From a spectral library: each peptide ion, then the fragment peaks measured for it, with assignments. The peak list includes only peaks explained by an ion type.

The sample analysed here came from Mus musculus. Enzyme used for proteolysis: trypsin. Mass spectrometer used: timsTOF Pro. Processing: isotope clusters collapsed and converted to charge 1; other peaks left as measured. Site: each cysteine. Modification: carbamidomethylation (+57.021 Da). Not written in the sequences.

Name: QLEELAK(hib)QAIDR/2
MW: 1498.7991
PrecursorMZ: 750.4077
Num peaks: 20
290.146 15 y2+
403.230 27 y3+
474.264 44 y4+
483.205 43 b4-NH3+
500.237 47 b4+
596.294 42 b5-NH3+
602.328 102 y5+
613.318 31 b5+
666.340 13 b6-H2O+
816.457 206 y6+
870.491 15 a7+
887.495 206 y7+
898.481 36 b7+
1000.578 52 y8+
1111.602 14 y9-H2O+
1129.627 48 y9+
1210.662 13 b10+
1241.642 11 y10-NH3+
1258.661 49 y10+
1499.805 999 precursor+
Posterior probability: 90%